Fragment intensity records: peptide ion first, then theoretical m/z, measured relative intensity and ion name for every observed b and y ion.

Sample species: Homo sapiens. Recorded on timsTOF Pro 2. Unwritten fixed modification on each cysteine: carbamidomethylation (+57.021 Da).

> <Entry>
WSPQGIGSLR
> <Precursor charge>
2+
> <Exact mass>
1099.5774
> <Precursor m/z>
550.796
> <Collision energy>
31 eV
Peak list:
827.473	100 y8
730.421	60 y7
602.362	53 y6
432.257	45 y4
914.505	37 y9
371.171	25 b3

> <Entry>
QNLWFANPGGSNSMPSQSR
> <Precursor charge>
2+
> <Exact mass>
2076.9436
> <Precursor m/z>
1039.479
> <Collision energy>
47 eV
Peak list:
760.378	100 b6
906.410	92 y8
243.109	90 b2
262.151	88 y2
542.272	84 b4
1318.580	74 y13
356.193	69 b3
689.341	58 b5
574.294	58 y5
874.421	57 b7
792.367	55 y7
1107.485	42 y11
1389.618	41 y14
1050.463	29 y10
1204.537	26 y12
390.210	24 y3
705.335	20 y6
1504.664	9 b14

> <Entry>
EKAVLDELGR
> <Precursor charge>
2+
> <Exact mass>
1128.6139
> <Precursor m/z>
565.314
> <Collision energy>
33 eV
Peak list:
258.145	100 b2
541.334	80 b5
872.484	76 y8
474.267	69 y4
345.224	67 y3
656.361	66 b6
702.378	50 y6
589.294	46 y5

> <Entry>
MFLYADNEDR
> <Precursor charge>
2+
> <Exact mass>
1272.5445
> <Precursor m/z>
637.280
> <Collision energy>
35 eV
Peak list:
882.359	100 y7
719.295	84 y6
995.443	76 y8
648.258	57 y5
533.231	44 y4
279.116	31 b2
392.200	27 b3
1142.511	18 y9
290.146	11 y2
419.188	3 y3

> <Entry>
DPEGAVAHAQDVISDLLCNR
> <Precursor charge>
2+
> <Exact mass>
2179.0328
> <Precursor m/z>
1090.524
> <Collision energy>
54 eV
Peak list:
470.188	100 b5
848.390	61 b9
449.193	51 y3
1089.572	48 y9
1091.475	46 b11
877.420	40 y7
990.504	35 y8
675.361	31 y5
777.353	27 b8
1332.658	27 y11
569.257	24 b6
790.388	22 y6
640.294	18 b7
562.277	17 y4
1611.791	17 y14
1403.695	16 y12
1303.628	10 b13

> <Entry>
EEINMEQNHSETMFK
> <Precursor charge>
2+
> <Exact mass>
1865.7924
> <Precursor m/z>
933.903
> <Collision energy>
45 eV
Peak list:
742.344	100 y6
372.177	89 b3
259.092	86 b2
617.260	82 b5
294.181	72 y2
486.219	70 b4
655.312	58 y5
1121.504	56 y9
1381.588	55 y11
1125.463	53 b9
1250.547	53 y10
526.269	48 y4
988.404	47 b8
1495.630	43 y12
425.222	42 y3
879.403	39 y7
993.446	39 y8
1442.585	34 b12
746.303	34 b6
1608.714	29 y13
1341.538	26 b11

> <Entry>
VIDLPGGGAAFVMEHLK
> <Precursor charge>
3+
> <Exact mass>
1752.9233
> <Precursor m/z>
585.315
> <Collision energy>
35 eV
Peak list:
452.241	100 y7(2+)
580.300	73 y11(2+)
657.339	70 y5
657.337	64 y13(2+)
756.407	64 y6
397.256	62 y3
526.298	59 y4
780.425	59 b9
1159.593	38 y11
328.187	36 b3
709.388	35 b8
974.513	28 y8
1313.667	27 y13
1216.614	22 y12
1102.571	19 y10
903.476	10 y7

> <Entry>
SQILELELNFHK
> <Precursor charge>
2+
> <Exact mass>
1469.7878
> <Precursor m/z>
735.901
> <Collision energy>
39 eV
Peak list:
329.182	100 b3
1029.536	70 y8
284.172	65 y2
431.240	58 y3
900.494	49 y7
442.266	45 b4
216.098	40 b2
545.283	39 y4
787.410	37 y6
1142.620	35 y9
658.367	33 y5
1255.704	31 y10
926.519	27 b8
684.393	21 b6
571.309	20 b5

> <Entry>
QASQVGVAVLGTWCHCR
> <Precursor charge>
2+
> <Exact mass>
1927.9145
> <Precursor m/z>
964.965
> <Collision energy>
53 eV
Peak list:
919.366	100 y6
472.209	88 y3
571.283	61 b6
1415.667	60 y12
670.352	55 b7
335.150	51 y2
840.457	50 b9
976.388	50 y7
632.239	49 y4
1089.472	42 y8
1259.577	38 y10
818.318	33 y5

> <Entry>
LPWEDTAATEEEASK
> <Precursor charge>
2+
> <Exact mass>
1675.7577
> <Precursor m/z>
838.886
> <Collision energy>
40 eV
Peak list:
1280.549	100 y12
864.395	64 y8
935.432	57 y9
526.266	55 b4
1151.506	41 y11
692.310	40 y6
884.415	8 b8
793.357	7 y7

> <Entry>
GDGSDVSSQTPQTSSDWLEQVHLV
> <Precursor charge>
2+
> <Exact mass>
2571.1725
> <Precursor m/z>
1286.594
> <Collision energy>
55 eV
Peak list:
618.237	100 b7
531.205	90 b6
368.229	86 y3
705.269	52 b8
724.399	44 y6
934.375	42 b10
1260.534	42 b13
1138.589	41 y9
1225.621	36 y10

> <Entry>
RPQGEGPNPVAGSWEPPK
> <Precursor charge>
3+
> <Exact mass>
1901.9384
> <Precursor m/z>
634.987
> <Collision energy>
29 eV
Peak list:
418.704	100 b8(2+)
871.431	98 y8
668.338	63 y13(2+)
1067.552	56 y10
781.871	55 b15(2+)
568.284	51 b5
470.261	49 y4
341.218	48 y3
625.305	45 b6
1160.581	42 b12
970.499	40 y9
467.230	39 b9(2+)
534.280	39 y10(2+)
800.394	39 y7
836.401	37 b8
580.794	5 b12(2+)

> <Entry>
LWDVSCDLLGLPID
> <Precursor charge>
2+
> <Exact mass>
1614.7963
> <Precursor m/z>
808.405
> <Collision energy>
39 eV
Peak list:
415.198	100 b3
344.182	90 y3
514.266	82 b4
1159.545	48 b10
1272.629	42 b11
627.371	41 y6
601.298	30 b5
876.356	29 b7
1102.524	24 b9
989.440	17 b8

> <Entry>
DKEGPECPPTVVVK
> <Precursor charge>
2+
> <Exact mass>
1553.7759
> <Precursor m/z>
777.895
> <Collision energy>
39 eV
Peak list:
642.419	100 y6
899.502	87 y8
1111.472	76 b10
816.319	64 b7
739.471	62 y7
1182.619	61 y11
1210.541	59 b11
1125.597	57 y10
345.250	52 y3
373.172	48 b3
430.193	38 b4
1309.609	35 b12
1311.661	33 y12
656.289	31 b6